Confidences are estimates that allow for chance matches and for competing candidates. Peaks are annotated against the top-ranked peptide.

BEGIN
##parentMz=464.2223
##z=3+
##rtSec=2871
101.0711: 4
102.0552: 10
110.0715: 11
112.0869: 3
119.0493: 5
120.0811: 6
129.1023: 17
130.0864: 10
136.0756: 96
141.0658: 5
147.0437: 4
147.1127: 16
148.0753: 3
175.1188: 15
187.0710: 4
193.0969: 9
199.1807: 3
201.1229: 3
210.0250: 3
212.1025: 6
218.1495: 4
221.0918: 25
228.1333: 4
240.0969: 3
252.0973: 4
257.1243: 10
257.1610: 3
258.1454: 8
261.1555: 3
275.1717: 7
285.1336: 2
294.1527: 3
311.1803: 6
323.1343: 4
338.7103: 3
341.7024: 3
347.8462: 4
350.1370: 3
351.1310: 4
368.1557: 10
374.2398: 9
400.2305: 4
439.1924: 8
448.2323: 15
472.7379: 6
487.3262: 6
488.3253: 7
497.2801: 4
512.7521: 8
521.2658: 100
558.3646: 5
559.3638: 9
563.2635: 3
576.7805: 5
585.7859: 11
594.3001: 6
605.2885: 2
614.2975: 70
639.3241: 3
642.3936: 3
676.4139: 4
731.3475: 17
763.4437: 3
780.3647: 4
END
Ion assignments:
y_1: 175.1188
y_3: 448.2323
y_4: 563.2635
y_6: 731.3475
y_8 2+: 472.7379
y_9 2+: 521.2658
y_9 3+: 347.8462
y_10 2+: 585.7859
y_11 2+: 614.2975
b_2: 221.0918
b_3: 350.1370
y_9-NH3 2+: 512.7521
y_10-H2O 2+: 576.7805
y_11-H2O 2+: 605.2885
a_2: 193.0969
int. GE: 187.0710
int. PGR: 311.1803
int. PGRPAD: 594.3001
Imm-E: 102.0552
Imm-R-NH3: 112.0869
Imm-Y: 136.0756
Proposed peptide: YGEPGRPADC(cam)LR - firm
PTMs: carbamidomethylation on C10
Molecular formula: C58H91N19O19S
Precursor error: -0.6 ppm
Bonds covered: 8 of 11
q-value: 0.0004
Protein's organism: Mus musculus
Stretches of unproven order: G5-R6, P7-A8, C10-L11

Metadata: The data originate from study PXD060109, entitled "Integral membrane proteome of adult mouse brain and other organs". The sample comes from Mus musculus. The sample: genotype: wild type; material: heart; extract: integral membrane fraction (carbonate-extracted); time: adult. Enzyme: trypsin.